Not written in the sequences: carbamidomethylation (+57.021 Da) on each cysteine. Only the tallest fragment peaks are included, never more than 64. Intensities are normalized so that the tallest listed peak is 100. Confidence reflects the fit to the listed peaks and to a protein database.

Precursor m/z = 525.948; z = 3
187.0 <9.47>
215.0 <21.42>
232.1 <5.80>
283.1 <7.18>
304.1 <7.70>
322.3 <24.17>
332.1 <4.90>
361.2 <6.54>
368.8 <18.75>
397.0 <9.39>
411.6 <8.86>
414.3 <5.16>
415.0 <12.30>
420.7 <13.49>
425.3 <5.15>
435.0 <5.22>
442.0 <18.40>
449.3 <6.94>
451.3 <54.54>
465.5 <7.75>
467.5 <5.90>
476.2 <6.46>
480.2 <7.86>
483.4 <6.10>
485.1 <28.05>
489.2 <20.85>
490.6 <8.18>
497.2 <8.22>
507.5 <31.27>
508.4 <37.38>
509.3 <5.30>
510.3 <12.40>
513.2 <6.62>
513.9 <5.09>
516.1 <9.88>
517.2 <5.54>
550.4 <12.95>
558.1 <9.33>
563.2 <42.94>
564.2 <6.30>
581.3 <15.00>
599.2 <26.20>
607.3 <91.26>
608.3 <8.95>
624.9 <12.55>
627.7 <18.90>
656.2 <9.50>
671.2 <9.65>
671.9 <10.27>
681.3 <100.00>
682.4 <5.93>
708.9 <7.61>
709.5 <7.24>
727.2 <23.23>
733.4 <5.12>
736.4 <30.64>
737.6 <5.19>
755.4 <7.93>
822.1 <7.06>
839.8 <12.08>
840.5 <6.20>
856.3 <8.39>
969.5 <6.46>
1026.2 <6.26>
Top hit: DVLSLAGALEGVEFR
How sure: very strong
Formula: C70H114N18O23
Share of listed intensity explained: 66%
Backbone bonds with an ion: 11 of 14
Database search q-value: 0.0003
Observed mass: 1574.822 Da
Order taken from the database: D1-V2, L5-A6, F14-R15
Ions assigned: {"681.3": "y(13)^2", "607.3": "y(5)", "451.3": "y(3)", "563.2": "b(12)^2", "736.4": "y(6)", "485.1": "b(10)^2", "599.2": "b(6)", "322.3": "y(2)", "727.2": "b(8)", "215.0": "b(2)", "489.2": "y(9)^2", "627.7": "b(13)^2", "368.8": "y(6)^2", "581.3": "y(11)^2 or b(6)-H2O", "420.7": "b(9)^2", "550.4": "y(4)", "624.9": "y(12)^2", "510.3": "b(5)-H2O", "415.0": "b(4)", "656.2": "b(7)", "187.0": "a(2)", "608.3": "y(5) 13C", "476.2": "b(10)-H2O^2", "969.5": "b(10)", "840.5": "b(9)", "425.3": "y(7)^2", "513.9": "b(11)^2"}

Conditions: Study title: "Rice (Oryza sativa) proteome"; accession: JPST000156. The sample material stems from Oryza sativa. Shotgun proteogenomics of undifferentiated cultured rice cells to build a proteome database that maps peptides to the rice genome and finds novel gene features. Tryptic digests were analysed unfractionated or after strong cation exchange or isoelectric focusing fractionation. Experimental condition: material: undifferentiated cultured cells; extract: tryptic digest; fraction: IEF fraction 1. Protein digestion was performed with trypsin. Source instrument: LTQ Orbitrap. Fragment m/z values are accurate only to about 0.5.